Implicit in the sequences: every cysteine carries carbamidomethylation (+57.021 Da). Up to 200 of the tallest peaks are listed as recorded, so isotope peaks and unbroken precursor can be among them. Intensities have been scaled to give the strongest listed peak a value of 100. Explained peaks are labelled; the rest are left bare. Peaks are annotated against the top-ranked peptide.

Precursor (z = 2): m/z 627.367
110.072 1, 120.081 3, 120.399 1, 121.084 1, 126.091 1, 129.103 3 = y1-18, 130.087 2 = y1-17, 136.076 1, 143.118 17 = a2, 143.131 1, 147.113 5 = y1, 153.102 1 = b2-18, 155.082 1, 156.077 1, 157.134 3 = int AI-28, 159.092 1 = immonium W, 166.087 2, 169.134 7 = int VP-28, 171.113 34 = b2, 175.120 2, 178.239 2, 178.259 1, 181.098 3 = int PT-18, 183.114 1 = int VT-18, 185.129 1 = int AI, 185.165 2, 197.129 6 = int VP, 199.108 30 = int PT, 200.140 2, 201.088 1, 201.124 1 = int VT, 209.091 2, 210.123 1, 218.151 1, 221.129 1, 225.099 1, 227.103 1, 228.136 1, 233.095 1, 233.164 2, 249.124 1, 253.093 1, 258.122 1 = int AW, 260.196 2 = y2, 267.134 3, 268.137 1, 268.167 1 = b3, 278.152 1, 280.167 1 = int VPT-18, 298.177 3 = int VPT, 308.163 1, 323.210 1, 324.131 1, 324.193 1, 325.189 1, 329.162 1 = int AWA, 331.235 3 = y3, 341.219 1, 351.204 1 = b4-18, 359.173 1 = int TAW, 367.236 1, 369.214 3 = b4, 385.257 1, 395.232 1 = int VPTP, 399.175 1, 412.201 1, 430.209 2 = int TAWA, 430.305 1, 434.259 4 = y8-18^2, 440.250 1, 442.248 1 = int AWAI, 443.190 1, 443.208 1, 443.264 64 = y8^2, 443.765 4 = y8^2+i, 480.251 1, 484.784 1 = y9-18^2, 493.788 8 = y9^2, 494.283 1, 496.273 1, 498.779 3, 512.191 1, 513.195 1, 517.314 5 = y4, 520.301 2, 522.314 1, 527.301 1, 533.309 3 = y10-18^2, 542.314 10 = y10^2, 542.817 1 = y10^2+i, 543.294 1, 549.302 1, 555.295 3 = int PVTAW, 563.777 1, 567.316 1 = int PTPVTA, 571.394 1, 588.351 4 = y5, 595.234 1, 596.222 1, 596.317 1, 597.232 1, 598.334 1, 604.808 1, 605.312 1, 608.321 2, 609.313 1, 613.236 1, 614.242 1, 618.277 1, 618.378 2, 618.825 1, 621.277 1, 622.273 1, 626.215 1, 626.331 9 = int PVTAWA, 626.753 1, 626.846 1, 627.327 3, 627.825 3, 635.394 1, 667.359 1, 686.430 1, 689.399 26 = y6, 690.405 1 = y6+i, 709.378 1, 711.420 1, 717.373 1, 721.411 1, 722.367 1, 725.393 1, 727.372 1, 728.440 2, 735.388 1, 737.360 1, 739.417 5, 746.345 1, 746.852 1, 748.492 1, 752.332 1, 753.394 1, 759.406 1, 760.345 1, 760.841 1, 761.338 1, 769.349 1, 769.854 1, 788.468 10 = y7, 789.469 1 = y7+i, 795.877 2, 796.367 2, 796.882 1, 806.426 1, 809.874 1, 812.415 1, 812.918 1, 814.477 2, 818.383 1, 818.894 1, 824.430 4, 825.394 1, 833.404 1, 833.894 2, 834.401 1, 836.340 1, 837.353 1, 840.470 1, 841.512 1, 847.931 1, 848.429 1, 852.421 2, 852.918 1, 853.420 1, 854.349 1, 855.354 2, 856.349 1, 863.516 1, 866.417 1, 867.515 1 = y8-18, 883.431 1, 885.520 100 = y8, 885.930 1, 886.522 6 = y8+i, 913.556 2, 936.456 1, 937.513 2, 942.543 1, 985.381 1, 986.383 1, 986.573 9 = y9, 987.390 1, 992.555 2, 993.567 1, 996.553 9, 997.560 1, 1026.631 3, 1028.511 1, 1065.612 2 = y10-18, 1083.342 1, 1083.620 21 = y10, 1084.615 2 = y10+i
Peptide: AVPTPVTAWAIK [99%]
Modifications: none | Theoretical neutral mass: 1252.7180 Da | Backbone bonds with an ion: 10 of 11 | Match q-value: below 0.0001 | Precursor neutral mass: 1252.719 Da | Order not fixed by the main ion series: A1-V2
Apparently also in the isolation window: QVIVQDIAVLR/2 at m/z 627.38, with 175.120 y1, 228.136 b2, 341.219 b3, 571.394 y5, 814.477 y7, 1026.631 y9

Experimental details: In terms of species, the sample is from Moorella thermoacetica ATCC 39073. Sample conditions: strain: ATCC 39073. Digestion: trypsin. Which instrument and fragmentation? Orbitrap Fusion Lumos and HCD.